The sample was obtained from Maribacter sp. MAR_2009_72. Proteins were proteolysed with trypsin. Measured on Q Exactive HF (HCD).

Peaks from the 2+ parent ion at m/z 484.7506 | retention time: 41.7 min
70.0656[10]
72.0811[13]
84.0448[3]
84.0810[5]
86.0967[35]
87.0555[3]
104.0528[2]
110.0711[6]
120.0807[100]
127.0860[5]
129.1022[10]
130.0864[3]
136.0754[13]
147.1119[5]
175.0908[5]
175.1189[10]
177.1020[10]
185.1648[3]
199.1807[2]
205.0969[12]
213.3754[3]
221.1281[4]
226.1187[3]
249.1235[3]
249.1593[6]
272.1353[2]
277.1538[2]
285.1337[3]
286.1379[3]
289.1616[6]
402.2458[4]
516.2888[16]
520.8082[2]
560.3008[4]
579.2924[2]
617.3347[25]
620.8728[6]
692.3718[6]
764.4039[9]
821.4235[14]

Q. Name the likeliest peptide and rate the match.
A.
1) FGFTNINR [secure, 99%]

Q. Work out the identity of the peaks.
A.
- 86.10: imm L/I
- 87.06: imm N
- 120.08: imm F
- 175.12: y1
- 177.10: a2
- 205.10: b2
- 221.13: int(FT-CO)
- 249.12: int(FT)
- 272.14: y2-NH3
- 289.16: y2
- 402.25: y3
- 516.29: y4
- 617.33: y5
- 764.40: y6
- 821.42: y7

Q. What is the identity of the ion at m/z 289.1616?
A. m/z 289.1616 is due to y2, that is, the last 2 residues (NR), charge 1+.

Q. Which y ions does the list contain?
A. y1, y2, y3, y4, y5, y6 and y7.

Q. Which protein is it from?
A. Large ribosomal subunit protein uL15 (rplO, A0A1H4NAZ3, Maribacter dokdonensis), residues 65 to 72 (shared; other genes: 1).